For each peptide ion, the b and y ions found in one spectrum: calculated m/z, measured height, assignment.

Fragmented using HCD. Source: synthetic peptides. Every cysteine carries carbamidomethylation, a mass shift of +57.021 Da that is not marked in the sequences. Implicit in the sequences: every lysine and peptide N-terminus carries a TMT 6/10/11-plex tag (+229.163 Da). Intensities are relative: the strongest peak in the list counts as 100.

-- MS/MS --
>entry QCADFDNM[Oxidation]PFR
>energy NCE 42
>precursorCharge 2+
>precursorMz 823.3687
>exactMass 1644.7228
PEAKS
175.119	88 y1
322.187	5 y2
358.229	93 b1
419.240	65 y3
518.259	49 b2
589.297	24 b3
680.318	4 y5
704.323	100 b4
851.392	14 b5
966.419	61 b6
1080.462	26 b7

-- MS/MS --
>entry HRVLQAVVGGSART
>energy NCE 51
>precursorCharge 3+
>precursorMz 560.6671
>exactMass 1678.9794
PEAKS
120.066	12 y1
184.118	10 b1^2
262.169	52 b2^2
276.167	5 y2
311.703	12 b3^2
347.204	7 y3
367.229	40 b1
368.245	33 b4^2
432.274	100 b5^2
434.236	4 y4
467.793	72 b6^2
491.257	10 y5
517.327	52 b7^2
523.330	16 b2
548.279	54 y6
566.861	14 b8^2
595.372	16 b9^2
622.399	8 b3
623.883	12 b10^2
647.347	35 y7
735.483	13 b4
746.416	16 y8
817.453	11 y9
863.541	17 b5
934.578	14 b6
945.511	6 y10
1033.647	6 b7
1058.595	6 y11
1157.664	6 y12

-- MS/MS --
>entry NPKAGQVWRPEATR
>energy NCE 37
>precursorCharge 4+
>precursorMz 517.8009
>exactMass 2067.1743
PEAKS
175.119	62 y1
276.167	5 y2
287.153	17 y5^2
344.213	66 b1
347.204	29 y3
399.766	20 b3^2
435.284	16 b4^2
441.266	3 b2
458.243	4 y7^2
463.795	18 b5^2
476.246	9 y4
499.301	38 b9^3
527.824	83 b6^2
543.312	4 y12^3
573.299	100 y5
574.667	34 b11^3
575.663	93 y13^3
577.358	60 b7^2
598.346	27 b12^3
600.318	8 y10^2
632.028	40 b13^3
635.836	13 y11^2
670.398	19 b8^2